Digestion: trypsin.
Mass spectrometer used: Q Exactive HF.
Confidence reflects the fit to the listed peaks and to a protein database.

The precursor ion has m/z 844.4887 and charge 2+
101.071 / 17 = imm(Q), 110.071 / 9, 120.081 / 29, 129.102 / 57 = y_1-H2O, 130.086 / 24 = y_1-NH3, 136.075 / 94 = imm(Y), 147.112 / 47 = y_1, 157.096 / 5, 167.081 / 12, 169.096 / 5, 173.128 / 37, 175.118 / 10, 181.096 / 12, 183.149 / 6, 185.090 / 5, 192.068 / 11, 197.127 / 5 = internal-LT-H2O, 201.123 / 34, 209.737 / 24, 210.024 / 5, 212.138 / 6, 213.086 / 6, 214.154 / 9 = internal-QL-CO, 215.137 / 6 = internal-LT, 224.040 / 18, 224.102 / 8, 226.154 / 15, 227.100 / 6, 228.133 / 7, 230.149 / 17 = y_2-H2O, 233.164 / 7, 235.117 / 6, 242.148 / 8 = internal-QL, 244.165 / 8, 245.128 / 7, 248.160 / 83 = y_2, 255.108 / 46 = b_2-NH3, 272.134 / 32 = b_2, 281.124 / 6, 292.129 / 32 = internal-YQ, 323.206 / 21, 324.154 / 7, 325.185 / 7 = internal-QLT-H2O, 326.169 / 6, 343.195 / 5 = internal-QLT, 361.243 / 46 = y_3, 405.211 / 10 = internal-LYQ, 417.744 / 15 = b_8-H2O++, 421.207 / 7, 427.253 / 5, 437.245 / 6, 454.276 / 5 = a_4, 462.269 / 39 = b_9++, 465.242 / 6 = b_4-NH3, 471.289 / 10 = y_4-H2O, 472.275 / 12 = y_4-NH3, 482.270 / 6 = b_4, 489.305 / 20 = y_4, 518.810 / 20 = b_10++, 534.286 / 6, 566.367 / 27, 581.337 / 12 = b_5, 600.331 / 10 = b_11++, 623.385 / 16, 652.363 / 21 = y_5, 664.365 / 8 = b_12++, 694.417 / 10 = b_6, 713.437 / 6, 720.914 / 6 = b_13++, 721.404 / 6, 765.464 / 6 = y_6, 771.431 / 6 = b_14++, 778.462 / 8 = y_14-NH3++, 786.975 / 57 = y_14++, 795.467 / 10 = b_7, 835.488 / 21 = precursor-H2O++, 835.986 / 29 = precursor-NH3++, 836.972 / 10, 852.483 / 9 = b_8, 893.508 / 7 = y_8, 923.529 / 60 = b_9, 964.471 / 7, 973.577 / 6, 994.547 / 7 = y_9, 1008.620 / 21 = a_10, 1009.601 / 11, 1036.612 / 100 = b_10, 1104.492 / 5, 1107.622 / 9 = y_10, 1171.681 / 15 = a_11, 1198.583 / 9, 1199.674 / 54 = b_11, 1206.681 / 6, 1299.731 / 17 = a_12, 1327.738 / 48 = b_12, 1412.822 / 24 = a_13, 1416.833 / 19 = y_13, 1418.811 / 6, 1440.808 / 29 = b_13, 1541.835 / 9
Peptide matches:
1) DRPIVLTGALYQLTK - 0.99
Mods: none; Formula: C77H130N20O22; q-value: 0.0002